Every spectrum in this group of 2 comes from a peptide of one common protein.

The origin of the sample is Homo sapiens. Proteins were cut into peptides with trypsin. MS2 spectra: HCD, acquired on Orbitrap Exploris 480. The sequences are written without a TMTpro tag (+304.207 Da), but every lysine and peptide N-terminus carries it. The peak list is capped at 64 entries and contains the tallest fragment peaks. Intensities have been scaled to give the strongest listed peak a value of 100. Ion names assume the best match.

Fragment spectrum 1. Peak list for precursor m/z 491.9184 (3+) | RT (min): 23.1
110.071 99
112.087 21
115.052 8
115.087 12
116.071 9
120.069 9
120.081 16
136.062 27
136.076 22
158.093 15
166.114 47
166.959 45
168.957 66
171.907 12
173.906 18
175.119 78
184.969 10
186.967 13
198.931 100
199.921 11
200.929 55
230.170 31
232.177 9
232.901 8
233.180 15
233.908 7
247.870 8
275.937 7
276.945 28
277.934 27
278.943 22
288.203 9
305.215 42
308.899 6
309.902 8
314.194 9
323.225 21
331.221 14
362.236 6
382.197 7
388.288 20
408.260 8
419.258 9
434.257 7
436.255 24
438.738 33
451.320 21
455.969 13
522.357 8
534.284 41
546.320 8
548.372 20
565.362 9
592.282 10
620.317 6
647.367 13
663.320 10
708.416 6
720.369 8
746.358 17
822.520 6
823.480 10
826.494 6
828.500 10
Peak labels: 112.087 R-NH3 immonium; 136.076 Y immonium; 158.093 y1-NH3; 166.114 y2²⁺; 175.119 y1; 305.215 whole tag; 314.194 y2-NH3; 331.221 y2; 362.236 b1; 419.258 b2; 534.284 b3; 592.282 y4-NH3; 647.367 b4; 663.320 y5-NH3
Matches:
  GGDLM[Oxidation]AYDRR | 0.99

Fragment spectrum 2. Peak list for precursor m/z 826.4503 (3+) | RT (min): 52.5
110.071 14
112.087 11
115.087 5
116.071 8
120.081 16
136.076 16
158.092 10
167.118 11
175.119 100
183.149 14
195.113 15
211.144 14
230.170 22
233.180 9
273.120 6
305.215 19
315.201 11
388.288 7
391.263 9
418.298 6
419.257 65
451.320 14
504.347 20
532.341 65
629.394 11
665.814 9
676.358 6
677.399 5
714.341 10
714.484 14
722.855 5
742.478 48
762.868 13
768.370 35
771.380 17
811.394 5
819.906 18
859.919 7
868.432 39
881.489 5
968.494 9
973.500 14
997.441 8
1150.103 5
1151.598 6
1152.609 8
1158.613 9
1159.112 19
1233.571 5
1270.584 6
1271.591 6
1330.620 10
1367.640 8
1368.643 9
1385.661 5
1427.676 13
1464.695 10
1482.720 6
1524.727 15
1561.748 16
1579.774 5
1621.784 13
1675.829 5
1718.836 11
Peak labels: 112.087 R-NH3 immonium; 136.076 Y immonium; 158.092 y1-NH3; 167.118 internal-PP-CO; 175.119 y1; 183.149 internal-LP-CO; 195.113 internal-PP; 211.144 internal-LP; 273.120 y2-NH3; 305.215 whole tag; 391.263 a1; 419.257 b1; 504.347 a2; 532.341 b2; 629.394 b3; 665.814 y12-NH3²⁺; 714.341 y13-NH3²⁺; 714.484 a4; 722.855 y13²⁺; 742.478 b4; 762.868 y14-NH3²⁺; 768.370 y6; 771.380 y14²⁺; 811.394 y15-NH3²⁺; 819.906 y15²⁺; 859.919 y16-NH3²⁺; 868.432 y16²⁺; 973.500 y18²⁺; 997.441 y9; 1233.571 y11-NH3; 1330.620 y12-NH3; 1427.676 y13-NH3; 1524.727 y14-NH3; 1621.784 y15-NH3; 1718.836 y16-NH3
Matches:
  NLPLPPPPPPRGGDLMAYDR | 0.99

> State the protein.
Heterogeneous nuclear ribonucleoprotein K (HNRNPK, P61978).

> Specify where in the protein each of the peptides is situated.
NLPLPPPPPPRGGDLMAYDR (306-325), GGDLMAYDRR (317-326).

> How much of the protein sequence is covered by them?
The peptides cover 21 of the 463 residues, i.e. 5%.